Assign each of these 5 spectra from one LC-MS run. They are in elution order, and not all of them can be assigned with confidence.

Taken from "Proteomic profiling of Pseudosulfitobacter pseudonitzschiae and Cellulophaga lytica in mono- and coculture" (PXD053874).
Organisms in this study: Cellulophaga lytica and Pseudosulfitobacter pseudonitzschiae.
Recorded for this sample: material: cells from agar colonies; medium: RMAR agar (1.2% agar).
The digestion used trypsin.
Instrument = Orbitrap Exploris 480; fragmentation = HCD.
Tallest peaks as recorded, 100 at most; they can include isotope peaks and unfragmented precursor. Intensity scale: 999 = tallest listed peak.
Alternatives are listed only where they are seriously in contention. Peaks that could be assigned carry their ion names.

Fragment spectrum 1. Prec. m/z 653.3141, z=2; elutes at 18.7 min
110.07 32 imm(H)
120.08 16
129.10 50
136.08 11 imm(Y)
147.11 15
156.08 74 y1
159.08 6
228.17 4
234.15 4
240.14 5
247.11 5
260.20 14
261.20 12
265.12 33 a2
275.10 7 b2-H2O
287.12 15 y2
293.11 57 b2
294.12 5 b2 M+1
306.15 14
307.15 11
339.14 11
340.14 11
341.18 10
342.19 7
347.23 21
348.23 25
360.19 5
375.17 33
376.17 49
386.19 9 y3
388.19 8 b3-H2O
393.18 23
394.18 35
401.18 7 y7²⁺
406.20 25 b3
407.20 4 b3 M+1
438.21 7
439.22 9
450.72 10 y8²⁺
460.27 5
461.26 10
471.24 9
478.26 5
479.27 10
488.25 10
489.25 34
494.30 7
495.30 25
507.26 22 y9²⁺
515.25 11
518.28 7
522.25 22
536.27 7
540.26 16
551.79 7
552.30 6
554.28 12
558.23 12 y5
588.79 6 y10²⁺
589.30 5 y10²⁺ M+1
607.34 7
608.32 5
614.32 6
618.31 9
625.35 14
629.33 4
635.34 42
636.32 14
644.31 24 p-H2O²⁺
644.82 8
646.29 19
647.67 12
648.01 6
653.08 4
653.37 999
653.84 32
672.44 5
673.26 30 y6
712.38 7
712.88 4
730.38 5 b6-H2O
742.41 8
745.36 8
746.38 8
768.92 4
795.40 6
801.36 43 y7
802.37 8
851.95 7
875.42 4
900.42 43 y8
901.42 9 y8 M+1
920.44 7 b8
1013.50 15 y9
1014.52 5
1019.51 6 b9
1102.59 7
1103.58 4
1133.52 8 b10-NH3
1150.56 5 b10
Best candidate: EYIVKDGDVMH
ID confidence: very strong
Also possible: none found
Error: +5.0 ppm

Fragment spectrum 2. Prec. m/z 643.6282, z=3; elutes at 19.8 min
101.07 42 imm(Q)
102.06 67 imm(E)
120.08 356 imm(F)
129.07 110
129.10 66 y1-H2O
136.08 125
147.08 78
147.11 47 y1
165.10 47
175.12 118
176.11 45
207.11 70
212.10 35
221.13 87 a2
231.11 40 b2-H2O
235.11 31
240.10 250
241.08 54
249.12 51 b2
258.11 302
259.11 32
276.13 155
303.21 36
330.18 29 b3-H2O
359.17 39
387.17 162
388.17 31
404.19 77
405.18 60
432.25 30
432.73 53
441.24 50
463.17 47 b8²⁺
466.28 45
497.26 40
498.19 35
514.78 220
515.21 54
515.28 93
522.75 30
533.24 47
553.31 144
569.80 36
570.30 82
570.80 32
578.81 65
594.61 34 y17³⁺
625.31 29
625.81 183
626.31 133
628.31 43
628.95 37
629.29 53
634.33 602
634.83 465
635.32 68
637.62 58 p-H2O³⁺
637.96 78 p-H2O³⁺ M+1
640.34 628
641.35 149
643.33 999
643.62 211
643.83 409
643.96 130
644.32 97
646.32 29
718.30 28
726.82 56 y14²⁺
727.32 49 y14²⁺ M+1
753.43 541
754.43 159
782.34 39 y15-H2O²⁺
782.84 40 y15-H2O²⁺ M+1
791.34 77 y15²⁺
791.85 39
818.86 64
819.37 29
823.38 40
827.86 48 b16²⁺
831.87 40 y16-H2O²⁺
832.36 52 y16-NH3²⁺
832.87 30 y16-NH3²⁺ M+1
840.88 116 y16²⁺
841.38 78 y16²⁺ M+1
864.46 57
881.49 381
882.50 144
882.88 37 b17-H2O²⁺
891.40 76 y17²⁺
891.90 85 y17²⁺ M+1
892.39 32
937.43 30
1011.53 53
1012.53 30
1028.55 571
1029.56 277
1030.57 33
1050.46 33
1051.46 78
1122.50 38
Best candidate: FTVEGHTDSVGSATLNQK plus a calcium ion in place of two protons (+37.947 Da), site not determined
ID confidence: moderate
Also possible: none found

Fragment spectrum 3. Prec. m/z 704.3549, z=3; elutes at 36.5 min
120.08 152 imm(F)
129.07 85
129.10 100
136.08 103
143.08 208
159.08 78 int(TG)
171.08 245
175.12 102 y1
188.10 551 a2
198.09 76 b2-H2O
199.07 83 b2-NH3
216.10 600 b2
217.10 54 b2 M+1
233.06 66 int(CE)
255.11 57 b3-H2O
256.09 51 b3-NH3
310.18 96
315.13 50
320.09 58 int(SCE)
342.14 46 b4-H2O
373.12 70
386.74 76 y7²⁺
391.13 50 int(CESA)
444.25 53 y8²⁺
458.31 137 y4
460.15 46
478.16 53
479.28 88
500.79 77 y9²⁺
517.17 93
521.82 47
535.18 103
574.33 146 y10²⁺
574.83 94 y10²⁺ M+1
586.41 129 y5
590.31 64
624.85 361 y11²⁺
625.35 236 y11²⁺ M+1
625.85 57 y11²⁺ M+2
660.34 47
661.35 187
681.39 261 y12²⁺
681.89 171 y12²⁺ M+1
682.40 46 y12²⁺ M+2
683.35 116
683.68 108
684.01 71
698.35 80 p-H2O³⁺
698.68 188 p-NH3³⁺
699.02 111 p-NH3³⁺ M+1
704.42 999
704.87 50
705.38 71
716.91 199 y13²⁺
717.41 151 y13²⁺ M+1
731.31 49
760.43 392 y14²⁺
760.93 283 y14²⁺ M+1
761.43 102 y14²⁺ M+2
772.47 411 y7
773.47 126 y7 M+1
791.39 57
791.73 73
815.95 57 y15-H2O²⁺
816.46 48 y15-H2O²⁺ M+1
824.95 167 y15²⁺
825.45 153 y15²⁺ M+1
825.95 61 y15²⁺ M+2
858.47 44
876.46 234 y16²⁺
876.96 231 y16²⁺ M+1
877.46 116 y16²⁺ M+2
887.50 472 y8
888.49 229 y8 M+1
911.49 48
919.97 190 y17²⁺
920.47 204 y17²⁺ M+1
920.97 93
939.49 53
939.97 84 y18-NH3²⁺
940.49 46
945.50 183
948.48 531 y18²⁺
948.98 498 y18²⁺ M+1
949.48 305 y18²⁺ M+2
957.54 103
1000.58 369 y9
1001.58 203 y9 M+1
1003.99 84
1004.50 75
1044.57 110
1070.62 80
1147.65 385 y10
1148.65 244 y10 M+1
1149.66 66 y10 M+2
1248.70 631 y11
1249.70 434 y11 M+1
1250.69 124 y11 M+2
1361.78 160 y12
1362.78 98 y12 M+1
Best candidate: NTGSCESAITFLDGEKGILR
ID confidence: strong
Also possible: none found

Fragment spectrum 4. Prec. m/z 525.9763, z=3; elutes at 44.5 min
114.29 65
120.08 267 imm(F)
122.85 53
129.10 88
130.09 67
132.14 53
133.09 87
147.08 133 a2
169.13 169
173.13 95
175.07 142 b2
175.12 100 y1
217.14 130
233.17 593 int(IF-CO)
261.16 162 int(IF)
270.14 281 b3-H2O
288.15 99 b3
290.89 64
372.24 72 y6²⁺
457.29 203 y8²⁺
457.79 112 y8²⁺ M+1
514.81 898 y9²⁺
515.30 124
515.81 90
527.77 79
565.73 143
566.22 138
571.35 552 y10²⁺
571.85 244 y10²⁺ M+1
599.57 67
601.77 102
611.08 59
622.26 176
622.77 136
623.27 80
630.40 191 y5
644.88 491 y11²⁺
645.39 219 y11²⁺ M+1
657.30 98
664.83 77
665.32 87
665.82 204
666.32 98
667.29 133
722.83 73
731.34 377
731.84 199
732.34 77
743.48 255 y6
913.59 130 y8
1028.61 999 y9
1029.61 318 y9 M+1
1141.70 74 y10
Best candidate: SSIFIN(+0.98)GILDKLVR
ID confidence: very strong
Also possible: none found
Error: +2.5 ppm

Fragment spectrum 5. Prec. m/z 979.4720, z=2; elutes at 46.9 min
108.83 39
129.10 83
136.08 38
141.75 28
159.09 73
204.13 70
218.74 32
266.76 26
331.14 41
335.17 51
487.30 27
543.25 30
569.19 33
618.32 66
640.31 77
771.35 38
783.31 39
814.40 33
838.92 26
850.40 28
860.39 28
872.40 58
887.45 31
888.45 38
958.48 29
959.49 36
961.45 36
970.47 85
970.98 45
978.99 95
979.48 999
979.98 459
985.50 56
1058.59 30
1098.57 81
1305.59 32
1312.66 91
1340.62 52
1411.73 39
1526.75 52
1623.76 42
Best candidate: none found